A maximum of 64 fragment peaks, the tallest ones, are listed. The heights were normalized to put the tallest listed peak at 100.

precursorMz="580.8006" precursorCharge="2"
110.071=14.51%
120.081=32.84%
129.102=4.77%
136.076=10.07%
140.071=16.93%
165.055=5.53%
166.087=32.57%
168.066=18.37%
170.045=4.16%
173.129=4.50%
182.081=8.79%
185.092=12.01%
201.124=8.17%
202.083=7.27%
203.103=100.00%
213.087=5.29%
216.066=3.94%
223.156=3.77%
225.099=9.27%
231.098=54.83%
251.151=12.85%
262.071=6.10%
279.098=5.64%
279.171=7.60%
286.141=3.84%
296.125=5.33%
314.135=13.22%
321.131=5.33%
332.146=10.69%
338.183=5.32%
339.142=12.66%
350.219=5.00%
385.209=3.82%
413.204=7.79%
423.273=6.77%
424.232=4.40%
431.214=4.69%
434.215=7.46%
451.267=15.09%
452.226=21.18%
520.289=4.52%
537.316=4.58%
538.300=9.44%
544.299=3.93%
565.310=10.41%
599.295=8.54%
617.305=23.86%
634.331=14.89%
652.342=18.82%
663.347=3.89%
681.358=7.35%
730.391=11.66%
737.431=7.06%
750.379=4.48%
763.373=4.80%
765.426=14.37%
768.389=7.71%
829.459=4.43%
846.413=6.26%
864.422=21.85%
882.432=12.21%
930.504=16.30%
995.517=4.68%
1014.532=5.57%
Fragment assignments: 110.071 imm(H), 120.081 imm(F), 166.087 y1, 173.129 int. TV-CO, 201.124 int. TV, 202.083 int. SN, 203.103 a2, 213.087 b2-H2O, 223.156 int. IH-CO, 225.099 int. HS, 231.098 b2, 251.151 int. IH, 279.171 y2, 314.135 b3-H2O, 321.131 int. HSN-H2O, 332.146 b3, 338.183 int. IHS, 339.142 int. HSN, 350.219 int. VIH, 413.204 b4-H2O, 431.214 b4, 451.267 int. TVIH, 452.226 int. IHSN, 544.299 b5, 599.295 y5-H2O, 617.305 y5, 663.347 b6-H2O, 681.358 b6, 730.391 y6, 750.379 b7-H2O, 768.389 b7, 829.459 y7, 864.422 b8-H2O, 882.432 b8, 930.504 y8, 995.517 b9
Peptide: TETVIHSNLF
Certainty: very strong
Monoisotopic mass: 1159.5873 Da; Precursor error: -0.6 ppm; Share of listed intensity explained: 70%; From protein: Small ribosomal subunit protein uS15m (mrps-15, Q9NAP9); Location: 311-320

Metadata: The sample was prepared from Caenorhabditis elegans. The study asks whether the disordered C-terminal domain of the synaptonemal complex protein SYP-4 carries phosphorylation sites that regulate meiotic crossovers in C. elegans. HA-tagged SYP-4 was immunoprecipitated from meiotic nuclei of synchronised young adults (three biological replicates; two trypsin-digested, one chymotrypsin-digested) and analysed for phosphosites. There are no treatment or genotype comparisons. Experimental condition: strain: syp-4::ha(ie29); gfp::cosa-1(meIs8); genotype: HA-tagged SYP-4, GFP-tagged COSA-1; material: meiotic nuclei from germline; time: young adult (48 hours after L1); medium: peptone-enriched nematode growth medium with E. coli OP50; treatment: bait: anti-HA antibody (SYP-4::HA); extract: anti-HA immunoprecipitation, in-gel digestion. The protease used was chymotrypsin.